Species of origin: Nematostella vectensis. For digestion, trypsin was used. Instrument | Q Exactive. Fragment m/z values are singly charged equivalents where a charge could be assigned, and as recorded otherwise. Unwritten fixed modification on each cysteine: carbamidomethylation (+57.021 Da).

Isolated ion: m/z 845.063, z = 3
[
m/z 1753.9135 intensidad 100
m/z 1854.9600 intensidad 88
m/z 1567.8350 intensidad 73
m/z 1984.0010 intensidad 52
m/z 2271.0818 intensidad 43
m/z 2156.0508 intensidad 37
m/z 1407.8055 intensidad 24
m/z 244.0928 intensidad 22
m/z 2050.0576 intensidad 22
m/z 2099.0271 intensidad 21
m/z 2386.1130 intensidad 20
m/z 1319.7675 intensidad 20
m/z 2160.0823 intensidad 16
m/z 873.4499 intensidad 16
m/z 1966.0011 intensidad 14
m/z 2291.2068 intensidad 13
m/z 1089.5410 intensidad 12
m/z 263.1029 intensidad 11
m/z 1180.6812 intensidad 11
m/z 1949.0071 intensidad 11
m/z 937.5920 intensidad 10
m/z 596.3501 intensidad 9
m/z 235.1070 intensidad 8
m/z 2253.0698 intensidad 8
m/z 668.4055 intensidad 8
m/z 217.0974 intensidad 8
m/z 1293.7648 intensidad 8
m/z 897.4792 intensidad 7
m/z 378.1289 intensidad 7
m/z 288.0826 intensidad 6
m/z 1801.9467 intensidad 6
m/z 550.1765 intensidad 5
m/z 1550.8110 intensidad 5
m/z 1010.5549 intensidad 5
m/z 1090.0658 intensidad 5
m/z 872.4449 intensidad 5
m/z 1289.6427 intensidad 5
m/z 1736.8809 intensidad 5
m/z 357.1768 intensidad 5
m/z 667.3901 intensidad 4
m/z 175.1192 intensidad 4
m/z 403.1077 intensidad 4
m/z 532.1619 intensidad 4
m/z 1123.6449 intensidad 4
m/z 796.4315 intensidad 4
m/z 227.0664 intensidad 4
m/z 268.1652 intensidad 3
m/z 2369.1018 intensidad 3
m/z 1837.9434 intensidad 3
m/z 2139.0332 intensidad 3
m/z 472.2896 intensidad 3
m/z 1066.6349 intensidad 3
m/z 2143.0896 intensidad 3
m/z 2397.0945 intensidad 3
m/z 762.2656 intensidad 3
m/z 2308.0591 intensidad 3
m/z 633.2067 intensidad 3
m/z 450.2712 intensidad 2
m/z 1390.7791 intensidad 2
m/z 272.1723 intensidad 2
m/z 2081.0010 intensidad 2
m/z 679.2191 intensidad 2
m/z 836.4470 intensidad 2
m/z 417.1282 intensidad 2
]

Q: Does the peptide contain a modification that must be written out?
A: None to report.

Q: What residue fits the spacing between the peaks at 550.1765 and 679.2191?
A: Between the peaks lies a gap of 129.0426, matching glutamate (E), for which the residue mass is 129.0426.

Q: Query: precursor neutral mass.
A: A neutral mass of 2532.167 Da follows from (m/z − 1.00728) × 3.

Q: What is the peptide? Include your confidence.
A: FDDGDETWCNLNEIRPVPLSR
Estimated probability: 99%

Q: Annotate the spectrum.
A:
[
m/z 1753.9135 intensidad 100 y14
m/z 1854.9600 intensidad 88 y15
m/z 1567.8350 intensidad 73 y13
m/z 1984.0010 intensidad 52 y16
m/z 2271.0818 intensidad 43 y19
m/z 2156.0508 intensidad 37 y18
m/z 1407.8055 intensidad 24 y12
m/z 244.0928 intensidad 22 internal NE
m/z 2050.0576 intensidad 22 unknown
m/z 2099.0271 intensidad 21 y17
m/z 2386.1130 intensidad 20 y20
m/z 1319.7675 intensidad 20 unknown
m/z 2160.0823 intensidad 16 unknown
m/z 873.4499 intensidad 16 unknown
m/z 1966.0011 intensidad 14 y16-H2O
m/z 2291.2068 intensidad 13 unknown
m/z 1089.5410 intensidad 12 unknown
m/z 263.1029 intensidad 11 b2
m/z 1180.6812 intensidad 11 y10
m/z 1949.0071 intensidad 11 unknown
m/z 937.5920 intensidad 10 y8
m/z 596.3501 intensidad 9 unknown
m/z 235.1070 intensidad 8 a2
m/z 2253.0698 intensidad 8 y19-H2O
m/z 668.4055 intensidad 8 y6
m/z 217.0974 intensidad 8 unknown
m/z 1293.7648 intensidad 8 y11
m/z 897.4792 intensidad 7 unknown
m/z 378.1289 intensidad 7 b3
m/z 288.0826 intensidad 6 internal DDG
m/z 1801.9467 intensidad 6 unknown
m/z 550.1765 intensidad 5 b5
m/z 1550.8110 intensidad 5 y13-NH3
m/z 1010.5549 intensidad 5 unknown
m/z 1090.0658 intensidad 5 unknown
m/z 872.4449 intensidad 5 unknown
m/z 1289.6427 intensidad 5 unknown
m/z 1736.8809 intensidad 5 y14-NH3
m/z 357.1768 intensidad 5 internal LNE
m/z 667.3901 intensidad 4 unknown
m/z 175.1192 intensidad 4 y1
m/z 403.1077 intensidad 4 internal DDGD
m/z 532.1619 intensidad 4 b5-H2O
m/z 1123.6449 intensidad 4 unknown
m/z 796.4315 intensidad 4 unknown
m/z 227.0664 intensidad 4 unknown
m/z 268.1652 intensidad 3 unknown
m/z 2369.1018 intensidad 3 unknown
m/z 1837.9434 intensidad 3 y15-NH3
m/z 2139.0332 intensidad 3 y18-NH3
m/z 472.2896 intensidad 3 y4
m/z 1066.6349 intensidad 3 y9
m/z 2143.0896 intensidad 3 unknown
m/z 2397.0945 intensidad 3 unknown
m/z 762.2656 intensidad 3 unknown
m/z 2308.0591 intensidad 3 unknown
m/z 633.2067 intensidad 3 unknown
m/z 450.2712 intensidad 2 unknown
m/z 1390.7791 intensidad 2 y12-NH3
m/z 272.1723 intensidad 2 unknown
m/z 2081.0010 intensidad 2 unknown
m/z 679.2191 intensidad 2 b6
m/z 836.4470 intensidad 2 unknown
m/z 417.1282 intensidad 2 unknown
]

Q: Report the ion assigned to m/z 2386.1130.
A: Peak m/z 2386.1130 -> y20: the last 20 residues (DDGDETWCNLNEIRPVPLSR), charge 1+.

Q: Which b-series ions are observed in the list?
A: b2, b3, b5 and b6.

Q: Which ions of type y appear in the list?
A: y1, y4, y6, y8, y9, y10, y11, y12, y13, y14, y15, y16, y17, y18, y19 and y20.